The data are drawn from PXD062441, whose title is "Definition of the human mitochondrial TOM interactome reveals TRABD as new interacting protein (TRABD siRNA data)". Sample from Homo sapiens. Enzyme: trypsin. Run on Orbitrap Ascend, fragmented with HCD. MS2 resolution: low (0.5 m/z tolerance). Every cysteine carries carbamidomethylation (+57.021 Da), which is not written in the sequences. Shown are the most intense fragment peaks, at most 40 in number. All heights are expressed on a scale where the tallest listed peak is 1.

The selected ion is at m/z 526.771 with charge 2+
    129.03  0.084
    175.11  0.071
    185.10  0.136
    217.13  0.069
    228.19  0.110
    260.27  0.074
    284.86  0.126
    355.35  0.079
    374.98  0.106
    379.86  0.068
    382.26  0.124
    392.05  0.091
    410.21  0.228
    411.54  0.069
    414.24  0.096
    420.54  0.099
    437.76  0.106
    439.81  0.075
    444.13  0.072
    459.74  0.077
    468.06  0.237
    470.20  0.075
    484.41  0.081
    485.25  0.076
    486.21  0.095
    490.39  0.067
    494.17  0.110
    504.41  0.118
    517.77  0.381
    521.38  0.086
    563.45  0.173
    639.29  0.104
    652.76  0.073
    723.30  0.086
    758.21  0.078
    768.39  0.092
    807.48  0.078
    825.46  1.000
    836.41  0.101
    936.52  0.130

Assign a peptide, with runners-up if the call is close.
1. VQGETQPQR[Label:13C(6)15N(4)], very high, 99%

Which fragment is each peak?
185.10  y1
228.19  b2
410.21  y3
414.24  b4
517.77  precursor-H2O++
639.29  y5
723.30  b7-NH3
768.39  y6
807.48  y7-H2O
825.46  y7
936.52  y8-NH3

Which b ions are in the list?
b2 and b4.

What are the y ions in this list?
y1, y3, y5, y6 and y7.

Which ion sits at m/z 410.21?
The ion y3 accounts for m/z 410.21: the last 3 residues (PQR), charge 1+.